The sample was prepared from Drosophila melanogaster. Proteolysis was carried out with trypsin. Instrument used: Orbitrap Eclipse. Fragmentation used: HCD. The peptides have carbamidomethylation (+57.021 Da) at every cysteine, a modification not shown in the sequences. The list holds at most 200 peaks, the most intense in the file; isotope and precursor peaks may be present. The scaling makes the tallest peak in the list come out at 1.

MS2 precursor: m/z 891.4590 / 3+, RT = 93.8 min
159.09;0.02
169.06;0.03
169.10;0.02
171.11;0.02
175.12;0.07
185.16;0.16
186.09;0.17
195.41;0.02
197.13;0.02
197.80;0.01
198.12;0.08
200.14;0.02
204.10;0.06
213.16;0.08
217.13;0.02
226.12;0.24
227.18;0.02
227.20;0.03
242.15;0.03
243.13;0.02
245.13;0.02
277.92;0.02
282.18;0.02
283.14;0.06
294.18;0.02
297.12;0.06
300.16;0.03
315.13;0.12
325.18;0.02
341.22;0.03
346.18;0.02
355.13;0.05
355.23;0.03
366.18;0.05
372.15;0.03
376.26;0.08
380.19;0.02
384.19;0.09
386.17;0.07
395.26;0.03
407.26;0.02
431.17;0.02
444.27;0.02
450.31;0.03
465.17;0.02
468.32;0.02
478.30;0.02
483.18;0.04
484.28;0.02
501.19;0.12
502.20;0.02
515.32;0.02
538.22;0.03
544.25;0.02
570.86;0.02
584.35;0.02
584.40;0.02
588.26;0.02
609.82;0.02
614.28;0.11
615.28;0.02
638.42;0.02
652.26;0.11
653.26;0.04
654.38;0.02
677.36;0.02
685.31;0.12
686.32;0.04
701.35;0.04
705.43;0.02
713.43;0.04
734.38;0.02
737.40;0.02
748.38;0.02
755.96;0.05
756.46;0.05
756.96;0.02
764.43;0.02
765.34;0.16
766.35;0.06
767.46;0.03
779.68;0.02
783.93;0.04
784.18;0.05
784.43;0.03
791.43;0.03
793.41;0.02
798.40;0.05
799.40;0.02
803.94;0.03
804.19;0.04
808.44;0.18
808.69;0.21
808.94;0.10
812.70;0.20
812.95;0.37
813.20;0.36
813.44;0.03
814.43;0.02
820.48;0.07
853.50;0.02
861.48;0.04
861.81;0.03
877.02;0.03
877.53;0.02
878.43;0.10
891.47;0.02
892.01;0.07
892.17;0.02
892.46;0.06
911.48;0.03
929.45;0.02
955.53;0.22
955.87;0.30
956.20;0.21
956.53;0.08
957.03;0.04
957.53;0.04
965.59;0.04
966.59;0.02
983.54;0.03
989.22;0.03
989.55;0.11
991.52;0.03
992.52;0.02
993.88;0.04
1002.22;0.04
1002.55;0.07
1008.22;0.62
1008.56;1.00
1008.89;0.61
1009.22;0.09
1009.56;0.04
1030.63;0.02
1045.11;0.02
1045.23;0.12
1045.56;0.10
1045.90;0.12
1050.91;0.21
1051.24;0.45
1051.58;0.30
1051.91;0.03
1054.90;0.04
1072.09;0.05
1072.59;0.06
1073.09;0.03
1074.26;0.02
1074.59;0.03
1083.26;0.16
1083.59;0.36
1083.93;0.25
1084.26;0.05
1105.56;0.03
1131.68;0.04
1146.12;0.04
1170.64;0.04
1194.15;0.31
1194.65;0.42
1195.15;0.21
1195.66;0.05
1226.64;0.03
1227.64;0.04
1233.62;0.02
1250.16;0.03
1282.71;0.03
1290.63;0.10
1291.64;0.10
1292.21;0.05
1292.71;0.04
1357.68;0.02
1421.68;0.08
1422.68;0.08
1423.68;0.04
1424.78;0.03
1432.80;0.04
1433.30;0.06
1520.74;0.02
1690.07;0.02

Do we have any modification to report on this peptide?
Yes, this peptide carries acetylation on the N-terminus and oxidation on M22.

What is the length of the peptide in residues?
25 residues.

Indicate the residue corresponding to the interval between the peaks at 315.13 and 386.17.
The gap comes to 71.04. The residue that fits is alanine (A), residue mass 71.04.

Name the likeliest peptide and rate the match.
#1 (ac)-SGQADIALIGLAVMGQNLILNM(ox)DEK (confidence 0.99)

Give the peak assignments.
  765.34 y(6)
  501.19 b(5)
  315.13 b(3)
  685.31 b(7)
  652.26 y(5)
  614.28 b(6)
  878.43 y(7)
  1290.63 y(11)
  1291.64 y(11) M+1
  1421.68 y(12)
  1422.68 y(12) M+1
  386.17 b(4)
  297.12 b(3)-18
  766.35 y(6) M+1
  798.40 b(8)
  653.26 y(5) M+1
  483.18 b(5)-18
  1423.68 y(12) M+2
  686.32 b(7) M+1
  701.35 y(6)-64
  1227.64 y(11)-64 M+1
  169.06 b(2)-18
  1105.56 y(9)
  1226.64 y(11)-64
  911.48 b(9)
  991.52 y(8)
  538.22 y(4)
  1233.62 y(10)
  1520.74 y(13)
  992.52 y(8) M+1
  502.20 b(5) M+1
  1357.68 y(12)-64
  799.40 b(8) M+1
  615.28 b(6) M+1
  814.43 y(7)-64
  588.26 y(5)-64

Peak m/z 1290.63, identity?
Peak at m/z 1290.63, assigned y(11): the last 11 residues (GQNLILNMDEK), charge 1+.